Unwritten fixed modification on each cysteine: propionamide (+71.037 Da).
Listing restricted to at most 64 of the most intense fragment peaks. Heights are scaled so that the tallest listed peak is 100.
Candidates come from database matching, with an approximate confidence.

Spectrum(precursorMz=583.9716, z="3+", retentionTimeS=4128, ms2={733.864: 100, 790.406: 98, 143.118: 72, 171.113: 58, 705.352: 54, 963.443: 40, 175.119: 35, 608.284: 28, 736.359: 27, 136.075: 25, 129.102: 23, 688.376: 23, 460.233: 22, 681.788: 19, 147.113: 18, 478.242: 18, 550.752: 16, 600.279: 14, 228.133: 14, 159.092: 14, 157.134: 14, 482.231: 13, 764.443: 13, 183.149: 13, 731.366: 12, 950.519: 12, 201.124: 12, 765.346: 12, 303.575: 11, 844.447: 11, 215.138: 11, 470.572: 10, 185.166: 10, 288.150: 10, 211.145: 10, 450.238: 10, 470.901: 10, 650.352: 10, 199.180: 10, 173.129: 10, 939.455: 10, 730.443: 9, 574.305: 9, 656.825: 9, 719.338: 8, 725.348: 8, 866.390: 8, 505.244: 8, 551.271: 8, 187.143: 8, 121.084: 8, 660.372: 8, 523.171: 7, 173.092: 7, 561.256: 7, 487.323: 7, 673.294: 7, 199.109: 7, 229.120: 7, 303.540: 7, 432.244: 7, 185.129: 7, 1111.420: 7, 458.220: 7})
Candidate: AVLGPLVGAVDQGTSSTR + a sodium ion in place of a proton (+21.982 Da) (site open)
Match probability: 90%
Not ruled out: none
Neutral mass: 1748.893 Da
Peaks accounted for: a2 at 143.118 | b2 at 171.113 | y1 at 175.119 | internal PL-CO at 183.149 | internal PL at 211.145 | internal VGA at 228.133 | y11^2+ at 550.752 | y12^2+ at 600.279 | y13^2+ at 656.825 | y14^2+ at 705.352 | y7-NH3 at 719.338 | y15-NH3^2+ at 725.348 | y15^2+ at 733.864 | y7 at 736.359 | y16^2+ at 790.406

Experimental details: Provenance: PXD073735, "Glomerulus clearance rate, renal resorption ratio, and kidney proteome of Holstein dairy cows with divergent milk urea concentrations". The sample derives from Bos taurus. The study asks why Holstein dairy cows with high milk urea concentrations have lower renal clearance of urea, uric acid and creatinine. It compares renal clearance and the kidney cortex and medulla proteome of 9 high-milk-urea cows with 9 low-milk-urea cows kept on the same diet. Conditions of this sample: strain: German Holstein; material: kidney cortex and medulla; medium: total mixed ration, 15% crude protein. Enzyme: trypsin. Data were collected on Q Exactive HF.